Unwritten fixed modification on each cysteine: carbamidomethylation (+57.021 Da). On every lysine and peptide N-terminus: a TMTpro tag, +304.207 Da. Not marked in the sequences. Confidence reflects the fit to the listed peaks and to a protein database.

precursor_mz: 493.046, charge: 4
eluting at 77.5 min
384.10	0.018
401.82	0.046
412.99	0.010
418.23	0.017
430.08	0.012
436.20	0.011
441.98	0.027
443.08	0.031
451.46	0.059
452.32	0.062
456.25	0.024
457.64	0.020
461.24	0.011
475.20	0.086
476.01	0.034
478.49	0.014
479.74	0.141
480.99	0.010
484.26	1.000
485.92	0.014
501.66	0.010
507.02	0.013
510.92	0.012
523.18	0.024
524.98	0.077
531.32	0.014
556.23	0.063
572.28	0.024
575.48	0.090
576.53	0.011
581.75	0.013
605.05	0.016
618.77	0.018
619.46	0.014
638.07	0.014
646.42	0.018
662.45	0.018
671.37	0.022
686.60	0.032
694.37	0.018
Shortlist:
* LLDSSTVTHLFK | high
PTMs: only the fixed ones; Chemical formula: C78[13C]14H151N17[15N]4O25; Backbone bonds with an ion: 5 of 11; From protein: Proteasome subunit alpha type-6 (PSMA6, P60900); Organism: Homo sapiens; Observed mass: 1968.155 Da; Residues the ladder does not order: L1-S5, T8-L10
Assigned peaks:
451.46: y1
475.20: y5^2
524.98: y6^2
575.48: y7^2
686.60: b10^2

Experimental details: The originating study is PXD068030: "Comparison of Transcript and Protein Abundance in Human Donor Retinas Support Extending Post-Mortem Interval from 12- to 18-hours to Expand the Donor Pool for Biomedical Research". Sample source (organism): Homo sapiens. Sample details: material: retina (macular punch inferior to fovea); mixed in multiplex: post-mortem interval 12 h and 18 h, 7 donors; fraction: high pH fraction 35% acetonitrile. Proteins were proteolysed with trypsin. Note that the data were acquired on Orbitrap Eclipse with CID fragmentation. MS2 resolution: low (0.5 m/z tolerance).